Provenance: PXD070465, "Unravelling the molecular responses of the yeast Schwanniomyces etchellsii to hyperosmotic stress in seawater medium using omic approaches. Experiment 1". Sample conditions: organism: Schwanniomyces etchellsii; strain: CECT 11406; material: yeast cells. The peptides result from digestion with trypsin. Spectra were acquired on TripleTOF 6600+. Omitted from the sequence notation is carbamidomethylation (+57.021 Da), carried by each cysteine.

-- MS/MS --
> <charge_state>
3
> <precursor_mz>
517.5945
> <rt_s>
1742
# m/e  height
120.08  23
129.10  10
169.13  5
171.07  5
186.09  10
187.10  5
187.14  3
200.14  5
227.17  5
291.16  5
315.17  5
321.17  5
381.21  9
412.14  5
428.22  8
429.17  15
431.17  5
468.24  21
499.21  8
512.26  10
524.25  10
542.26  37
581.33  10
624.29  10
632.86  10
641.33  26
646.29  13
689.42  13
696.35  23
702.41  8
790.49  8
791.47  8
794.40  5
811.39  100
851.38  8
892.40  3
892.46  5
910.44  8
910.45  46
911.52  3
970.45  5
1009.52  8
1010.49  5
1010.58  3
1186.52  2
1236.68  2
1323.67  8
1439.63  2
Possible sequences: {"NAGADIVVDDLSSFK": 0.99}
Modifications: none | Chemical formula: C67H107N17O25 | Mass error: -0.5 ppm | Backbone bonds with an ion: 8 of 14 | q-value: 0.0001 | Precursor neutral mass: 1549.762 Da | Residues the ladder does not order: N1-A2, G3-D5, S12-K15
What each peak is: 120.08 is Imm-F, 129.10 is y1-H2O, 186.09 is b2, 291.16 is y5++, 412.14 is b5-NH3, 429.17 is b5, 468.24 is y4, 524.25 is b6-H2O, 542.26 is b6, 581.33 is y5, 624.29 is b7-NH3, 641.33 is b7, 696.35 is y6, 811.39 is y7, 892.46 is y8-H2O, 910.45 is y8, 970.45 is b10, 1009.52 is y9